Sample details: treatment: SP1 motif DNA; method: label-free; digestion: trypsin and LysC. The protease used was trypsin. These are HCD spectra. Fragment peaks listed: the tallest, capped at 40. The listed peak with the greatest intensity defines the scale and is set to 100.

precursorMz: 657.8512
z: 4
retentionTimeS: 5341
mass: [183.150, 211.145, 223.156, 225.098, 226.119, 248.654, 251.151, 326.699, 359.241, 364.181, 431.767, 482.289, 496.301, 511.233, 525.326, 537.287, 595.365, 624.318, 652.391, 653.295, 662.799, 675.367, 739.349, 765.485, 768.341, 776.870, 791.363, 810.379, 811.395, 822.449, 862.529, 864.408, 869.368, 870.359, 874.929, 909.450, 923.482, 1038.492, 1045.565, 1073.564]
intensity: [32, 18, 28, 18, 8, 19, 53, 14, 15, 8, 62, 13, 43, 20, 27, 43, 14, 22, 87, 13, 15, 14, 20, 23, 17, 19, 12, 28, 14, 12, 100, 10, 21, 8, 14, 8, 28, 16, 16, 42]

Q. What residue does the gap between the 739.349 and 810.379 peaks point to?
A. A residue mass of 71.037, that of alanine (A), matches the observed gap of 71.030.

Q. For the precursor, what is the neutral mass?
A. M = (m/z − 1.00728) × 4 = 2627.376 Da.

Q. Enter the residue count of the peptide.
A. Its length is 23 residues.

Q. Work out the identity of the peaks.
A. 862.529 -> y8, 652.391 -> y6, 431.767 -> y8^2, 251.151 -> b2, 496.301 -> y4, 183.150 -> internal PL-CO, 223.156 -> a2, 810.379 -> b7, 624.318 -> b5, 511.233 -> b4, 739.349 -> b6, 248.654 -> y4^2, 776.870 -> b13^2, 211.145 -> internal PL, 1038.492 -> b9, 359.241 -> y3, 595.365 -> y5, 326.699 -> y6^2, 874.929 -> b15-H2O^2, 482.289 -> y9^2, 364.181 -> b3-H2O

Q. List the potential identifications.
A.
* HLMELN(+0.98)ALDKQEELTPLGVHLAR - firm

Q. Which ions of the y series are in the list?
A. y3, y4, y5, y6, y8 and y9.

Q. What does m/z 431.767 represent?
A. The peak at m/z 431.767 is y8^2: the last 8 residues (PLGVHLAR), charge 2+.